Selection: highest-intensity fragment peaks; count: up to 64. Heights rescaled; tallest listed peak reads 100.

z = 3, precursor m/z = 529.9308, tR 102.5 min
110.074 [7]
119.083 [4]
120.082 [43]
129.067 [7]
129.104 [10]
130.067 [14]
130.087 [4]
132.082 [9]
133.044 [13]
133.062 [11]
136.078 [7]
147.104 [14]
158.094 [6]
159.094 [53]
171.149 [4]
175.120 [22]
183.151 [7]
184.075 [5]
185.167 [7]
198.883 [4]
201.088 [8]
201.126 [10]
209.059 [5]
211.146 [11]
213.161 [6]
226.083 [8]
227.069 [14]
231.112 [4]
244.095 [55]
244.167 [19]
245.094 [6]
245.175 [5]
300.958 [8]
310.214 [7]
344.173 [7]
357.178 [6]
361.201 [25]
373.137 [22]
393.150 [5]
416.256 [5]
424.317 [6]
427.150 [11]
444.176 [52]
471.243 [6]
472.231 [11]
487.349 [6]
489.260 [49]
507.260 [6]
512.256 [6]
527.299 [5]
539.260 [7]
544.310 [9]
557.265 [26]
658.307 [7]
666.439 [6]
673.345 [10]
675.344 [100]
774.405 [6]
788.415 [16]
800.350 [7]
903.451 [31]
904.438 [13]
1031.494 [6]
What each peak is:
- 175.120: y1
- 361.201: y2
- 489.260: y3
- 675.344: y4
- 788.415: y5
- 903.451: y6
- 1031.494: y7
- 244.095: b2
- 373.137: b3
- 444.176: b4
- 557.265: b5
- 800.350: b7
- 158.094: y1-NH3
- 344.173: y2-NH3
- 472.231: y3-NH3
- 658.307: y4-NH3
- 507.260: y7-H2O++
- 226.083: b2-H2O
- 227.069: b2-NH3
- 427.150: b4-NH3
- 539.260: b5-H2O
- 201.088: internal EA
- 357.178: internal IQD
- 159.094: imm. W
Peptide: DQEAIQDLWQWR
Match confidence: almost certain, 99%
PTMs: none
Bonds covered: 10 of 11
Organism: Homo sapiens
Neutral mass: 1586.771 Da

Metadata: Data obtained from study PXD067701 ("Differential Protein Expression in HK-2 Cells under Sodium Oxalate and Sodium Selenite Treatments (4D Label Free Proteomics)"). Organism: Homo sapiens. Human proximal tubular HK-2 cells were exposed to sodium oxalate (with sodium selenite also studied) to investigate oxalate-induced injury and ferroptosis by label-free proteomics. These runs hold untreated HK-2 cells and sodium oxalate-treated cells, three replicates each. Sample conditions: strain: HK-2; material: cells; treatment: sodium oxalate. Enzyme: trypsin. These are HCD spectra acquired on Q Exactive.